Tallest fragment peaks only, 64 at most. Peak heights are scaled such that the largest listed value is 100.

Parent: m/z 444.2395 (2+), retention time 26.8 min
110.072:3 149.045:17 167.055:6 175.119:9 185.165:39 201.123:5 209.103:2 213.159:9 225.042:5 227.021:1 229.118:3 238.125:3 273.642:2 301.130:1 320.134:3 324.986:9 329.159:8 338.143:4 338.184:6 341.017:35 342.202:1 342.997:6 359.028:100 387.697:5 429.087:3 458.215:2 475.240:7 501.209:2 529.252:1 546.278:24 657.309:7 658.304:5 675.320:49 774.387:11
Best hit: IVEAHYR
Probability: 0.99
Modified residues: none; Bond coverage: 6 of 6; Source protein: Glutamine synthetase (GLUL, P15104); Residues the ladder does not order: none
Explained peaks: 675.320 y5+; 185.165 a2+; 546.278 y4+; 774.387 y6+; 175.119 y1+; 213.159 b2+; 329.159 y5-H2O++; 475.240 y3+; 657.309 y5-H2O+; 338.184 y2+; 387.697 y6++; 201.123 internal VE-CO; 338.143 internal EAH; 110.072 imm. H; 320.134 internal EAH-H2O; 229.118 internal VE; 458.215 y3-NH3+; 273.642 y4++; 209.103 internal AH; 501.209 internal EAHY; 342.202 b3+; 301.130 internal HY; 529.252 y4-NH3+

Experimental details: Sample: Homo sapiens. Acquired with HCD fragmentation.